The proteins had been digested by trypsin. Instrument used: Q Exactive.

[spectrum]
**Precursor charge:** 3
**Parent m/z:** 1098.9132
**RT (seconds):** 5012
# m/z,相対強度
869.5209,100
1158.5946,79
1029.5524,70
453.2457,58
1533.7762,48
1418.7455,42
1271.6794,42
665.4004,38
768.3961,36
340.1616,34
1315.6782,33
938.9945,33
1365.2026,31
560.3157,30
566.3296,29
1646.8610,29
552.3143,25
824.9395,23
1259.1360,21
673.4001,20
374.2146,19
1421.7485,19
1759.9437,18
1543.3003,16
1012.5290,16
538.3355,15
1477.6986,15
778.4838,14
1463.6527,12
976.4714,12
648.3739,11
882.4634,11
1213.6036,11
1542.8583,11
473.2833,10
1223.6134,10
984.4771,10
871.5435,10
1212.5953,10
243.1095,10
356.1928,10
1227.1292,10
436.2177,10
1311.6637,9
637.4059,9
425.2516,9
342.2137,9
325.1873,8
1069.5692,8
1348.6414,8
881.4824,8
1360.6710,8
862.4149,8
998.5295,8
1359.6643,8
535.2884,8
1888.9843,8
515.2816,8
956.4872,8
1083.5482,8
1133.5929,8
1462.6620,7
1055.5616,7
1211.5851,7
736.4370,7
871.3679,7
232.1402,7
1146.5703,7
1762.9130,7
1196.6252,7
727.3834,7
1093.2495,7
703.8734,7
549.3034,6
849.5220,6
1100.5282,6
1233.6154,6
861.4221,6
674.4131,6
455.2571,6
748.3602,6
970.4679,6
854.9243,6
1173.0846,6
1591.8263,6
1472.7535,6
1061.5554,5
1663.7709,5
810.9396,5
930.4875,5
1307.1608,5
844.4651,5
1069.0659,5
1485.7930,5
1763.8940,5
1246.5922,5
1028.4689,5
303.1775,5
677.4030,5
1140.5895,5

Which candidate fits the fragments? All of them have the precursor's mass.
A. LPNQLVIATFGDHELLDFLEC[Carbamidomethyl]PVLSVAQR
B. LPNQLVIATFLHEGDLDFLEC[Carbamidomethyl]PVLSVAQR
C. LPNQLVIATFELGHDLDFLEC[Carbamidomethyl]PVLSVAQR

A, namely LPNQLVIATFGDHELLDFLEC[Carbamidomethyl]PVLSVAQR. For the b and y ions, the match counts are 37 for A, 35 for B and 34 for C.

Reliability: confident
Fragment matches: y2 303.18 | y3 374.21 | y4 473.28 | y5 560.32 | y6 673.40 | y8 869.52 | y9 1029.55 | y9(2+) 515.28 | y10 1158.59 | y11 1271.68 | y12 1418.75 | y13 1533.78 | y14 1646.86 | y15 1759.94 | y16 1888.98 | y20(2+) 1173.08 | y21(2+) 1223.61 | y22(2+) 1259.14 | y23(2+) 1315.68 | y24(2+) 1365.20 | y25(2+) 1421.75 | b3 325.19 | b4 453.25 | b5 566.33 | b6 665.40 | b7 778.48 | b8 849.52 | b13(2+) 703.87 | b14(2+) 768.40 | b15(2+) 824.94 | b16(2+) 881.48 | b17(2+) 938.99 | b18(2+) 1012.53 | b19(2+) 1069.07 | b20(2+) 1133.59 | b21(2+) 1213.60 | b23(2+) 1311.66 | y10-18 1140.59 | y23-17(2+) 1307.16 | b4-17 436.22 | b5-17 549.30 | b6-17 648.37 | b17-17(2+) 930.49 | a4 425.25 | a5 538.34 | a6 637.41 | NQ internal 243.11 | PNQ internal 340.16 | NQL internal 356.19 | NQLV internal 455.26 | PNQLV internal 552.31 | y6 13C 674.41 | b19(2+) 13C 1069.57